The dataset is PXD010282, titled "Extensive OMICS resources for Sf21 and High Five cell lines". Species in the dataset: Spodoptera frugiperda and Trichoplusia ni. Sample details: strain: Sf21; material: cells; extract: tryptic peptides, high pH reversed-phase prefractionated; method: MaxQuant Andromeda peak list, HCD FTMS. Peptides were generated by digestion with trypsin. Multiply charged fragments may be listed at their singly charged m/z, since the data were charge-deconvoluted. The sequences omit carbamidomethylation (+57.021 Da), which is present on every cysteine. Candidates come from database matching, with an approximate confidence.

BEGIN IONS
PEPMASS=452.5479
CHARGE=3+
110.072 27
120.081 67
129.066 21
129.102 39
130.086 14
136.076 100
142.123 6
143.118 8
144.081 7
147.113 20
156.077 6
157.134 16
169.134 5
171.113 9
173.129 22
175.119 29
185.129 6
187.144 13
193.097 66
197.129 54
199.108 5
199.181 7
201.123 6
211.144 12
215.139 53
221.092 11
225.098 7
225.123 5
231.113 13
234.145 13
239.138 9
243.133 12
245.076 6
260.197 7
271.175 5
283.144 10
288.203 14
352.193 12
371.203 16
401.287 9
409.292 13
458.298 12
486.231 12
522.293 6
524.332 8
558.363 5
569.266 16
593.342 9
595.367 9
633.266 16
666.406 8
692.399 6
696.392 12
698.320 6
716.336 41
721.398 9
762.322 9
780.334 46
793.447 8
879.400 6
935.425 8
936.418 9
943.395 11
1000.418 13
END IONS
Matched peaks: 147.11 is y1+ +K | 234.15 is y2+ +S | 371.20 is y3+ +H | 486.23 is y4+ +D | 633.27 is y5+ +M[+15.9949] | 780.33 is y6+ +F | 943.40 is y7+ +Y | 1000.42 is y8+ +G | 243.13 is b2+ +EI | 129.10 is y1-H2O+ | 130.09 is y1-NH3+ | 569.27 is y5-CH4SO+ | 716.34 is y6-CH4SO+ | 762.32 is y6-H2O+ | 879.40 is y7-CH4SO+ | 936.42 is y8-CH4SO+ | 225.12 is b2-H2O+ | 215.14 is a2+ | 143.12 is internal LG-CO | 171.11 is internal LG | 193.10 is internal GY-CO | 221.09 is internal GY | 225.10 is internal HS | 110.07 is immonium H | 120.08 is immonium F | 136.08 is immonium Y
Proposed sequence: EILGYFM[+15.9949]DHSK - 99%
Formula: C61H90N14O19S; Precursor error: -0.6 ppm; Cleavages seen: 9 of 10; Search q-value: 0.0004; Neutral mass: 1354.622 Da; Order not fixed by the main ion series: E1-I2